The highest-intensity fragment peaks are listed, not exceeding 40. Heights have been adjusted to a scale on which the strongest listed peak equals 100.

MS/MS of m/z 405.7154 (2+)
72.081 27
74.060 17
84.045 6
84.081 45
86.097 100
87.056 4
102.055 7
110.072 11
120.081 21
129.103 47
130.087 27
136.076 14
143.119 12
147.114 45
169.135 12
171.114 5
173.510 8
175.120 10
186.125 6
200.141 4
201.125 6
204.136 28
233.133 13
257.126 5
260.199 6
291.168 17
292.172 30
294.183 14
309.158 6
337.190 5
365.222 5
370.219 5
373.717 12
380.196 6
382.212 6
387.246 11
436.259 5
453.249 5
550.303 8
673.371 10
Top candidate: M[Oxidation]LNAAFK (99%)
Mods: oxidation on M1; Elemental formula: C36H59N9O10S; Intensity explained: 57%; Bonds covered: 5 of 6; Species: Saccharomyces cerevisiae; Measured neutral mass: 809.416 Da; Order not fixed by the main ion series: M1-L2
Annotated peaks:
* 84.081 = Imm-K-17
* 86.097 = Imm-L/I
* 87.056 = Imm-N
* 120.081 = Imm-F
* 129.103 = y1-18
* 130.087 = y1-17
* 147.114 = y1
* 233.133 = a2
* 257.126 = internal-NAA
* 294.183 = y2
* 365.222 = y3
* 373.717 = p-64^2
* 382.212 = b4-64
* 436.259 = y4
* 453.249 = b5-64
* 550.303 = y5

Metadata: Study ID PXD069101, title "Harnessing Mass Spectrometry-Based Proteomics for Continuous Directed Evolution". This sample is of Saccharomyces cerevisiae origin. Sample conditions: method: nano C18 LC, Orbitrap Fusion DDA, label-free. Proteins were proteolysed with trypsin. Fragmentation was carried out by HCD.